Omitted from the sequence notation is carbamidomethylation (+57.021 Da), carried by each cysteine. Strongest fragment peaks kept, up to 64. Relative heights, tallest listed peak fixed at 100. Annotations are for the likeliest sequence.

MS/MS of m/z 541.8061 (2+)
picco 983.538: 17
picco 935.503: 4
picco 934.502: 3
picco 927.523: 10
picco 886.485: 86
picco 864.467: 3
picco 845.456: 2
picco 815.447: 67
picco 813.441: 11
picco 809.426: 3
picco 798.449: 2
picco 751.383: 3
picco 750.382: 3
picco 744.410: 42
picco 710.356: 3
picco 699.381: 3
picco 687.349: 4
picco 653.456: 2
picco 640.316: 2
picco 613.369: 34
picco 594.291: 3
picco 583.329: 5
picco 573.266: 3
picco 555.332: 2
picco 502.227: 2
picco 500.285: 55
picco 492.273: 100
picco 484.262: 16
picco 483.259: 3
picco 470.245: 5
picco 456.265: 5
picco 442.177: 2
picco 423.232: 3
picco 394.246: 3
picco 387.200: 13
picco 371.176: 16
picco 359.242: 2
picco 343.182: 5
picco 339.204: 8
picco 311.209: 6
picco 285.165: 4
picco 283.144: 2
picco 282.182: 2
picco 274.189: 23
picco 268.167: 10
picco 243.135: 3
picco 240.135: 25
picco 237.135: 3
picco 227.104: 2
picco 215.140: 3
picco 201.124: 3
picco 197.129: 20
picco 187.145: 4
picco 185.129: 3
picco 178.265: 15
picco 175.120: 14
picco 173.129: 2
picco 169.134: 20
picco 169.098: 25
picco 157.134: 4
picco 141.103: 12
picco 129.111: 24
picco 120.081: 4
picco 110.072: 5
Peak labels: y1 +R (175.120); y2 +V (274.189); y4 +PE (500.285); y5 +L (613.369); y6 +M (744.410); y7 +A (815.447); y8 +A (886.485); y9 +P (983.538); y9^2 (492.273); b2 +VP (197.129); b3 +A (268.167); b4 +A (339.204); b5 +M (470.245); b6 +L (583.329); b8 +PE (809.426); y4-NH3 (483.259); a2 (169.134); a4 (311.209); a6 (555.332); int. PA-CO (141.103); int. PA (169.098); int. PE (227.104); int. PAA (240.135); int. PAAM (371.176); int. PAAML (484.262)
Peptide: VPAAMLPEVR (very strong)
Modifications: none; Calculated monoisotopic mass: 1081.5954 Da; Precursor mass error: +2.1 ppm; Cleavages seen: 8 of 9; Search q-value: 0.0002; Precursor neutral mass: 1081.598 Da; Residues the ladder does not order: P7-E8

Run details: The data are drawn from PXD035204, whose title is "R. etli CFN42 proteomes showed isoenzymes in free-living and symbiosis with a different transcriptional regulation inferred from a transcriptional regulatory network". The sample originates from Rhizobium etli CFN 42. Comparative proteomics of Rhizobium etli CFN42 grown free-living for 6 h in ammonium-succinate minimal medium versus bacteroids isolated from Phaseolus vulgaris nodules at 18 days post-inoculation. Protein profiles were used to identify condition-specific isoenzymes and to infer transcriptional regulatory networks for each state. Sample details: strain: CFN42; material: bacteroids from root nodules; setting: symbiosis with Phaseolus vulgaris; time: 18 days post-inoculation. For digestion, trypsin was used. Instrument: LTQ, HCD.